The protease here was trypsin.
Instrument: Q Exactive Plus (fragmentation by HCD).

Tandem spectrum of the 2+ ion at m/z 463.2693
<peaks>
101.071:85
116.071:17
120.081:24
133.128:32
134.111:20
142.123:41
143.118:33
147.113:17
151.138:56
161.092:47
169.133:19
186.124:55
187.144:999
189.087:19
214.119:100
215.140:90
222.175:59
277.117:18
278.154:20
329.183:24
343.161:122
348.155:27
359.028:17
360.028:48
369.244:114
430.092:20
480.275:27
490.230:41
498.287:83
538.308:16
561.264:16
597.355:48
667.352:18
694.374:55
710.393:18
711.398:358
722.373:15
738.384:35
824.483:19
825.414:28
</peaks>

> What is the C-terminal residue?
Lysine, K.

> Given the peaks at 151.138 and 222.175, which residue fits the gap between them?
The distance between the peaks is 71.037, which fits the residue mass of alanine (A), 71.037.

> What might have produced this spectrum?
TINVEFAK(+4)
P(correct): 0.99
Could also be: nothing close

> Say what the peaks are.
immonium F (120.081), y1-H2O (133.128), y1-NH3 (134.111), y1 (151.138), internal-NV-CO (186.124), a2 (187.144), internal-NV (214.119), b2 (215.140), y2 (222.175), internal-EF (277.117), b3 (329.183), internal-NVE (343.161), internal-EFA (348.155), y3 (369.244), y4-H2O (480.275), internal-NVEF (490.230), y4 (498.287), y5 (597.355), y6-NH3 (694.374), y6 (711.398), y7 (824.483)